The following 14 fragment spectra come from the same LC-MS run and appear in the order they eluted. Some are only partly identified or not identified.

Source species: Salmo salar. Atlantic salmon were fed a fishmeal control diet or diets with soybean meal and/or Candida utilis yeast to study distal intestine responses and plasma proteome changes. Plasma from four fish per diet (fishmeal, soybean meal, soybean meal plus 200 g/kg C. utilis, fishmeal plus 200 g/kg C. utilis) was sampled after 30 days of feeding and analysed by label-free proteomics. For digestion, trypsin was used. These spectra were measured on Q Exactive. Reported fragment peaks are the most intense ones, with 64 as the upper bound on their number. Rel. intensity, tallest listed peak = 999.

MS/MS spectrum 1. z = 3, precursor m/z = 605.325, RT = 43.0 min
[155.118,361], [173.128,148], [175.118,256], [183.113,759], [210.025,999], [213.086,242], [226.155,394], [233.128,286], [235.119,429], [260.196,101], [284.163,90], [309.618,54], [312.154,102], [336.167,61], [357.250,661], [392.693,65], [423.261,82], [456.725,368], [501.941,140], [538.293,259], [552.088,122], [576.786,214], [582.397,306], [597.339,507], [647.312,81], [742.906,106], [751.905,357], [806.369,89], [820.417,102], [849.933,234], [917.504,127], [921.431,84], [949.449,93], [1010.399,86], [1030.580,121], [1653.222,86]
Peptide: (+26)-VGEPHTHLDGYPKPLK - 85%
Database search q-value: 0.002
Marked peaks:
155.118	a2
183.113	b2
260.196	y2
284.163	a3
312.154	b3
336.167	internal PHT
357.250	y3
392.693	b7++
582.397	y5
647.312	b6
742.906	y13-H2O++
751.905	y13++
917.504	y8
1030.580	y9

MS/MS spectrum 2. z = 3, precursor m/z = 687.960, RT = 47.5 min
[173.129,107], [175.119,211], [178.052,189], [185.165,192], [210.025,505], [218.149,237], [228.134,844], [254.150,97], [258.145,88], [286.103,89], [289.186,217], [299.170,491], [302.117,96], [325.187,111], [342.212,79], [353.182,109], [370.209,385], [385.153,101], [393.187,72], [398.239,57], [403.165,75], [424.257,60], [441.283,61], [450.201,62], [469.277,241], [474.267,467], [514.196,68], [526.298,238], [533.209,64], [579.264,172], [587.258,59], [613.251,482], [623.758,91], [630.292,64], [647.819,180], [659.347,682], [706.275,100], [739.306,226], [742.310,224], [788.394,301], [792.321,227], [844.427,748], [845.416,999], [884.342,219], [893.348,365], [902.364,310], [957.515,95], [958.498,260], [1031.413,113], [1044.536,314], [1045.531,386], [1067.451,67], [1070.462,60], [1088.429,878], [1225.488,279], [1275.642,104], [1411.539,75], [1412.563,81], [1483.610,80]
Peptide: FKDSTAGEHGEYC(cam)WSMR selected as M+1 - 99%
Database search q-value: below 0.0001
Marked peaks:
175.119	y1
393.187	y3
579.264	y4
613.251	y9++
706.275	y11++
739.306	y5
792.321	y13++
884.342	y6-H2O
893.348	y15++
902.364	y6
1031.413	y7
1088.429	y8
1225.488	y9
1411.539	y11

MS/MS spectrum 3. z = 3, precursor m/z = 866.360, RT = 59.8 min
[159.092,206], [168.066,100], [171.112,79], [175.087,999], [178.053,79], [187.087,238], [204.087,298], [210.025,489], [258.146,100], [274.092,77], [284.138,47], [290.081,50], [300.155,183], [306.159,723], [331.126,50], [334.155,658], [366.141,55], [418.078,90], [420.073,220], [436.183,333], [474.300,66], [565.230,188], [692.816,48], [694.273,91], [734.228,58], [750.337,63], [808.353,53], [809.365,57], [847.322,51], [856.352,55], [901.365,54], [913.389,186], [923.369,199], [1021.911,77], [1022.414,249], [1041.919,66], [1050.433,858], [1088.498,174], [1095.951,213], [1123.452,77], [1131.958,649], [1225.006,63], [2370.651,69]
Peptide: FWYGGC(cam)GGNQNRFETQEEC(cam)EK selected as M+1 - 90%
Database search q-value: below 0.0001
Marked peaks:
159.092	immonium W
258.146	y2-H2O
290.081	internal EC(cam)
306.159	a2
334.155	b2
436.183	y3
565.230	y4
694.273	y5
913.389	y15++
923.369	y7
1021.911	y17++
1022.414	y17++ iso1
1041.919	y18-NH3++
1050.433	y18++
1123.452	y19-NH3++
1131.958	y19++
1225.006	y20++

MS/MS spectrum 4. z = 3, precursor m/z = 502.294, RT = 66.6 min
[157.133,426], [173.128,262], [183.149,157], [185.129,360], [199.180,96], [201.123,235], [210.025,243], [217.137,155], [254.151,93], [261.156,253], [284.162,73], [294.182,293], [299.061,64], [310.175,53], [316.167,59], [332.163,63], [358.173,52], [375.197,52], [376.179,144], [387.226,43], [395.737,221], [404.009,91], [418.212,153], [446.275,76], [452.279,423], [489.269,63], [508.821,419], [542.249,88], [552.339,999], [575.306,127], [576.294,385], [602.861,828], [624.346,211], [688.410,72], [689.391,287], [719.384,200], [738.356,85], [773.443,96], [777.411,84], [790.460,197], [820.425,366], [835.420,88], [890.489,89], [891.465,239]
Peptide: EGITSILSFKRPR selected as M+1 - 90%
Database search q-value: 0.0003
Marked peaks:
387.226	y6-NH3++
395.737	y6++
452.279	y7++
508.821	y8++
552.339	y9++
602.861	y10++
773.443	y6-NH3
790.460	y6

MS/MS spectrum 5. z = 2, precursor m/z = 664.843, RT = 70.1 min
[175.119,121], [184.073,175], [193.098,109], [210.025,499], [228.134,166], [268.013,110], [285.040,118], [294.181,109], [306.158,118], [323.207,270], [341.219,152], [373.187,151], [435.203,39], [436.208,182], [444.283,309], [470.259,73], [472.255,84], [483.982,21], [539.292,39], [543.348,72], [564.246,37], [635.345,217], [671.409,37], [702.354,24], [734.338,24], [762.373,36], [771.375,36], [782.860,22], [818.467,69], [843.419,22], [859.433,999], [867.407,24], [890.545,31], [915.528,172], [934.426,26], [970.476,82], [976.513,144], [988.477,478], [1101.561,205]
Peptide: (fo)-AKIEPVVEEMR - 80% / AK(fo)IEPVVEEMR - 5%
These differ only in where the modification sits.
Marked peaks (first sequence):
175.119	y1
228.134	b2
306.158	y2
323.207	b3-H2O
341.219	b3
435.203	y3
470.259	b4
564.246	y4
762.373	y6
859.433	y7
970.476	y8-H2O
988.477	y8
1101.561	y9

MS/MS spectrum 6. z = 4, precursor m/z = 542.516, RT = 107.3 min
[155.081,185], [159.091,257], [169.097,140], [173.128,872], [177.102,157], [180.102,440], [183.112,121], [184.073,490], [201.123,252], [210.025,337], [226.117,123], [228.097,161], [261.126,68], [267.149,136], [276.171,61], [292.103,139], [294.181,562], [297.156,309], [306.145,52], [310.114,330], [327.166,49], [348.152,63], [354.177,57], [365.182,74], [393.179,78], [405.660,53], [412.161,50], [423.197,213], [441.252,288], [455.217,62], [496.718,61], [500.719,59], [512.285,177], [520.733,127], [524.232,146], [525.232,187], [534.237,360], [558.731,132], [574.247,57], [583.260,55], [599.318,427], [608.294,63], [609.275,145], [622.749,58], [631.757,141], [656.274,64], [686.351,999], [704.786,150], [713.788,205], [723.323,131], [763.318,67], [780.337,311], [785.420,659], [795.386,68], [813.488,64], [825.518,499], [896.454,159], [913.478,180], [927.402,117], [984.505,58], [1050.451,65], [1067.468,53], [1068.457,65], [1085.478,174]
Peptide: GDHLWNGFTGPAQVSSAFFK selected as M+1 - 99%
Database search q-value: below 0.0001
Marked peaks:
155.081	internal GP
159.091	immonium W
169.097	internal PA
226.117	internal GPA
276.171	y2-H2O
292.103	b3-H2O
294.181	y2
297.156	internal PAQ
306.145	internal GFT
310.114	b3
327.166	internal TGPA
354.177	internal GPAQ
393.179	internal SSAF
423.197	b4
441.252	y3
512.285	y4
534.237	b10-H2O++
583.260	b11-NH3++
599.318	y5
609.275	b5
686.351	y6
723.323	b6
763.318	b7-NH3
780.337	b7
785.420	y7
896.454	y8-NH3
913.478	y8
927.402	b8
984.505	y9
1067.468	b10-H2O
1068.457	b10-NH3
1085.478	b10

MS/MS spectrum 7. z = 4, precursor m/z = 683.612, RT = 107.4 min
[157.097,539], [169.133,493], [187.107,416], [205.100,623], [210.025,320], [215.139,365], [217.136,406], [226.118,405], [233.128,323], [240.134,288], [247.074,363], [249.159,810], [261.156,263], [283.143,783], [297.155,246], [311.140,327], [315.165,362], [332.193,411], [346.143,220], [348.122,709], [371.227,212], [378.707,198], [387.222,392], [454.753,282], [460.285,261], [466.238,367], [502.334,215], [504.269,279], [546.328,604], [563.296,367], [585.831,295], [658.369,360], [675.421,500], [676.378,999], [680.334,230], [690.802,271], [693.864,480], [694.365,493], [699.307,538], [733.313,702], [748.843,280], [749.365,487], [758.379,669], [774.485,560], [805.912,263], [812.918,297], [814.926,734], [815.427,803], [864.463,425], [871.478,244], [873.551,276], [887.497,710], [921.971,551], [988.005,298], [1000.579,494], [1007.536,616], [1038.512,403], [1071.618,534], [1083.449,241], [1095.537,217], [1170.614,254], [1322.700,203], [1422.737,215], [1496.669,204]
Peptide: LPHLTNPYAVAMTSYALANAEKLNK selected as M+1 - 90%
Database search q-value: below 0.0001
Marked peaks:
261.156	y2
371.227	internal EKL
378.707	b7-NH3++
387.222	b7++
466.238	internal HLTN
502.334	y4
504.269	b9++
563.296	internal PHLTN
658.369	b6-H2O
676.378	b6
812.918	y15++
887.497	y8
1000.579	y9
1007.536	b9
1071.618	y10

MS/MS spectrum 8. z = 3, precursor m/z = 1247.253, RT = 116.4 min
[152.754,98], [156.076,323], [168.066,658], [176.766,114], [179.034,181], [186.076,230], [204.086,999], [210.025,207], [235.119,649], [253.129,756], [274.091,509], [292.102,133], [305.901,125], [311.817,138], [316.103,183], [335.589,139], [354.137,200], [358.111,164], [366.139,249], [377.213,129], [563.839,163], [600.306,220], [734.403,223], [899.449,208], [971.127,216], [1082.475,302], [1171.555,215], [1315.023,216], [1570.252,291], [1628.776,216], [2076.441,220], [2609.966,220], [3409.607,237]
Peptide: KDQEVWLETNDYN(deam)GMTGKPEGNSLFSGFLLNPH selected as M+1 - 30% / KDQEVWLETNDYNGMTGKPEGNSLFSGFLLN(deam)PH selected as M+1 - 15% / KDQEVWLETN(deam)DYNGMTGKPEGNSLFSGFLLNPH selected as M+1 - 5% / KDQEVWLETNDYNGMTGKPEGN(deam)SLFSGFLLNPH selected as M+1 - 5%
Marked peaks (first sequence):
156.076	y1
235.119	y2-H2O
253.129	y2
600.306	b5
899.449	b7
1570.252	y28++
1628.776	y15

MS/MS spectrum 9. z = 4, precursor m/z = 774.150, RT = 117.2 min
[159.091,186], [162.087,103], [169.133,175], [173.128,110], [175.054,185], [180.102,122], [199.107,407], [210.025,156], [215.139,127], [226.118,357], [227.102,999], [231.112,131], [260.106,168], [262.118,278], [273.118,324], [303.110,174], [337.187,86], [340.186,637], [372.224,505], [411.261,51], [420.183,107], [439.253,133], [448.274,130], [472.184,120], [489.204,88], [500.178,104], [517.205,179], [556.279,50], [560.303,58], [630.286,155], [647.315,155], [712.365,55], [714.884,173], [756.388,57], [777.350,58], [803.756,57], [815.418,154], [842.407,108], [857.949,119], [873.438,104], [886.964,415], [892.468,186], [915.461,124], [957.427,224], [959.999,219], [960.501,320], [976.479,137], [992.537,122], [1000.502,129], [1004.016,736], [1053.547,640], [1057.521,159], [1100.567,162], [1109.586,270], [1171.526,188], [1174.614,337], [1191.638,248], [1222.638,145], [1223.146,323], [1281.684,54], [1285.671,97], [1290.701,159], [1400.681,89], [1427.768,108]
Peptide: SGQFNLPEIVSFGTWHVVTRFQSTPQK selected as M+3 - 80% / SGQFN(deam)LPEIVSFGTWHVVTRFQSTPQK selected as M+2 - 5%
The extra dalton could be deamidation or an isotope peak.
Marked peaks (first sequence):
159.091	immonium W
273.118	b3
340.186	internal LPE
372.224	y3
420.183	b4
439.253	internal PEIV
517.205	b5-NH3
560.303	y5
630.286	b6-NH3
647.315	b6
815.418	y21+++
857.949	y14++
873.438	b23+++
959.999	y16++
960.501	y16++ iso1
1100.567	y19-H2O++
1109.586	y19++
1174.614	y10-NH3
1191.638	y10
1222.638	y21++
1223.146	y21++ iso1
1290.701	y11
1427.768	y12

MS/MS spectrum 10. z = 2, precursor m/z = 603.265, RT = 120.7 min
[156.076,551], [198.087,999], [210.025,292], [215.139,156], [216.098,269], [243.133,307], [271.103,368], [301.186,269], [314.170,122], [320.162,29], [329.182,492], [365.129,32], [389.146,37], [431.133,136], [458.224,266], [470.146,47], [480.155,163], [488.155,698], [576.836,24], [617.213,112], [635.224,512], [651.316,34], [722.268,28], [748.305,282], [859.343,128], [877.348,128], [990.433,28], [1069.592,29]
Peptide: (carb)-TALELFGC(cam)DH - 90%
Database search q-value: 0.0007
Marked peaks:
156.076	y1
198.087	b2-H2O
215.139	internal LE-CO
216.098	b2
243.133	internal LE
271.103	y2
301.186	a3
314.170	internal ALE
329.182	b3
365.129	internal FGC(cam)
431.133	y3
458.224	b4
470.146	y4-H2O
480.155	internal FGC(cam)D
488.155	y4
617.213	y5-H2O
635.224	y5
748.305	y6
859.343	y7-H2O
877.348	y7
990.433	y8

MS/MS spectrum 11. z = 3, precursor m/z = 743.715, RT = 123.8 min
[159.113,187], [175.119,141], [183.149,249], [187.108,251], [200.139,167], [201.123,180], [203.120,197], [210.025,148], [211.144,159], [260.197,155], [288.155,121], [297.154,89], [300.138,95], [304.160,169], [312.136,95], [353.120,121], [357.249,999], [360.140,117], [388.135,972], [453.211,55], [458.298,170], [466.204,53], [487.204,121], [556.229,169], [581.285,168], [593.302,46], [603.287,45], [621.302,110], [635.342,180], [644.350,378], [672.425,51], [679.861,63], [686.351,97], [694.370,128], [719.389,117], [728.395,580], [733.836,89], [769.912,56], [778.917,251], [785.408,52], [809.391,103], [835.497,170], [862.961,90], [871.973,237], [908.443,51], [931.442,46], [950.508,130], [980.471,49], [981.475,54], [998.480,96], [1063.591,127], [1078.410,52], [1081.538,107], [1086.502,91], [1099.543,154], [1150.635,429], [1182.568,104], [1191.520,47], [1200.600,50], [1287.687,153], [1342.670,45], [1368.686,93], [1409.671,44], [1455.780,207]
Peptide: C(pyrocam)IMVSVTPAHSLDYTLTPLK - 70%
Marked peaks:
159.113	internal VS-CO
183.149	internal PL-CO
187.108	internal VS
201.123	internal VT
211.144	internal PL
260.197	y2
288.155	internal SVT
357.249	y3
360.140	a3
388.135	b3
453.211	internal HSLD
458.298	y4
487.204	b4
556.229	b5-H2O
621.302	internal PAHSLD
635.342	y11-H2O++
644.350	y11++
672.425	y6
679.861	y12++
719.389	y13-H2O++
728.395	y13++
769.912	y14-H2O++
778.917	y14++
835.497	y7
862.961	y16-H2O++
871.973	y16++
950.508	y8
1063.591	y9
1150.635	y10
1287.687	y11
1455.780	y13

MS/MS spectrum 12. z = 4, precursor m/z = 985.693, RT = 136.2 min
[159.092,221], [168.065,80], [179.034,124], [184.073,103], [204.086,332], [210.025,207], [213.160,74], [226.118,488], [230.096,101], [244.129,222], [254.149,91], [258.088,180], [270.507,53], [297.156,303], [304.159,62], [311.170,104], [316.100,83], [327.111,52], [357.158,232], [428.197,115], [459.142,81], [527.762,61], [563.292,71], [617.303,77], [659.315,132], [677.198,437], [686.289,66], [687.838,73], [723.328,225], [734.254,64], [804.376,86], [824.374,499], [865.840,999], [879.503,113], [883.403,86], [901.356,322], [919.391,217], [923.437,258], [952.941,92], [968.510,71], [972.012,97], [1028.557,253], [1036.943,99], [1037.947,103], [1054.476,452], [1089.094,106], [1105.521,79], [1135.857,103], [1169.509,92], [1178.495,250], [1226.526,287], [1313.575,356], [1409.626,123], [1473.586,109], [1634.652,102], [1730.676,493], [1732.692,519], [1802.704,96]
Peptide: MPQASFQEMGGM(ox)VDKIVATVAPC(cam)C(cam)SGDMVTC(cam)MKER selected as M+2 - 55% / MPQASFQEM(ox)GGMVDKIVATVAPC(cam)C(cam)SGDMVTC(cam)MKER selected as M+2 - 35%
These differ only in where the modification sits.
Marked peaks (first sequence):
213.160	internal IV
226.118	internal PQ
230.096	internal PC(cam)-CO
244.129	internal DK
258.088	internal PC(cam)
297.156	internal PQA
304.159	y2
357.158	b3
428.197	b4
563.292	y4
659.315	internal PQASFQ
677.198	internal PC(cam)C(cam)SGD
723.328	y5
824.374	y6
865.840	y14++
901.356	y15++
919.391	b8
923.437	y7
1036.943	y18++
1054.476	y8
1169.509	y9
1226.526	y10
1313.575	y11
1473.586	y12
1730.676	y14

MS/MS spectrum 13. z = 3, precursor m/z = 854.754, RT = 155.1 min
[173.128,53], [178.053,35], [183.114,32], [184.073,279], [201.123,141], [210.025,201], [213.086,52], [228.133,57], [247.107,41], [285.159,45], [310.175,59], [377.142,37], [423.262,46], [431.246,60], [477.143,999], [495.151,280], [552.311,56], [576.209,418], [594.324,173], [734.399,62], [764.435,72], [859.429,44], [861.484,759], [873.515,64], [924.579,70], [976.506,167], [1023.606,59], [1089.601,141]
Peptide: C(cam)SYTVIGNSLDNFIDPGIGNIYK selected as M+2 - 85%
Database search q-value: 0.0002
Marked peaks:
228.133	internal GIG
285.159	internal IGN
310.175	y2
423.262	y3
431.246	y8++
552.311	internal PGIGNI
594.324	y5
764.435	y7
861.484	y8
976.506	y9
1089.601	y10

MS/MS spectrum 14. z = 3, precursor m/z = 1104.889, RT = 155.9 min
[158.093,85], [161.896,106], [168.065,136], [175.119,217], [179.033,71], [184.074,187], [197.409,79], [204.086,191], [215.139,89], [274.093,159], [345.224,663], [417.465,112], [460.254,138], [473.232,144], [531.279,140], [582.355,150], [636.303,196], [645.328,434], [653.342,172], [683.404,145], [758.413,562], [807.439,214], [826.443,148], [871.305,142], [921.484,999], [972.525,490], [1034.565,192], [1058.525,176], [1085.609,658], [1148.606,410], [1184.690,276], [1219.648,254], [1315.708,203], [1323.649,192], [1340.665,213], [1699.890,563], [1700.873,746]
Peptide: GNIDGTILEYNAVLGALDNEANMYLNADGLR selected as M+3 - 45%
Marked peaks:
158.093	y1-NH3
175.119	y1
345.224	y3
460.254	y4
531.279	y5
645.328	y6
758.413	y7
921.484	y8
1058.525	b10-H2O